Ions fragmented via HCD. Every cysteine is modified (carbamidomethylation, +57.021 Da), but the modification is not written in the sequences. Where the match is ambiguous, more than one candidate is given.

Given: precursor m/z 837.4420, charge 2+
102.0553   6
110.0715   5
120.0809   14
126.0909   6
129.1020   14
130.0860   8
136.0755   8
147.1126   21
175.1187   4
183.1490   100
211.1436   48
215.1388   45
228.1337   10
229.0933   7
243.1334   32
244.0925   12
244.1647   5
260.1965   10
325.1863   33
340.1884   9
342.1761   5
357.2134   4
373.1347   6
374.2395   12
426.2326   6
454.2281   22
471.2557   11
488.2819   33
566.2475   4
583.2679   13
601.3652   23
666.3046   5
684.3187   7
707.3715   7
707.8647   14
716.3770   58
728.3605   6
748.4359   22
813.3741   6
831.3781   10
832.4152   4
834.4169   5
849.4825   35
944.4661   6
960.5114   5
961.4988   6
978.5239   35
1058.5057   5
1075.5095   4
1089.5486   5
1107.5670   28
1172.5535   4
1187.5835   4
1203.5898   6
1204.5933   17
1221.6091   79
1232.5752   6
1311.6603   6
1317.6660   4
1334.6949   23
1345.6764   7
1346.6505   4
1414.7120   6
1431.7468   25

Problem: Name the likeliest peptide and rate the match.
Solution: LEPLNEETFINNLK
Reliability: firm

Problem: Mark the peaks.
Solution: 147.11 y1, 260.20 y2, 374.24 y3, 488.28 y4, 601.37 y5, 748.44 y6, 849.48 y7, 978.52 y8, 1107.57 y9, 1221.61 y10, 1334.69 y11, 1431.75 y12, 716.38 y12^2, 243.13 b2, 340.19 b3, 129.10 y1-H2O, 130.09 y1-NH3, 357.21 y3-NH3, 471.26 y4-NH3, 960.51 y8-H2O, 961.50 y8-NH3, 1089.55 y9-H2O, 1203.59 y10-H2O, 1204.59 y10-NH3, 1317.67 y11-NH3, 707.37 y12-H2O^2, 707.86 y12-NH3^2, 215.14 a2, 183.15 PL-CO internal, 211.14 PL internal, 228.13 LN internal, 229.09 NN internal, 244.09 NE internal, 325.19 PLN internal, 342.18 INN internal, 373.13 NEE internal, 454.23 EPLN internal, 583.27 PLNEE internal, 684.32 PLNEET internal, 102.06 imm E, 120.08 imm F

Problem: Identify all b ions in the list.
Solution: b2 and b3.

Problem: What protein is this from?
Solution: Unconventional myosin-Ib (MYO1B, O43795), residues 23 to 36.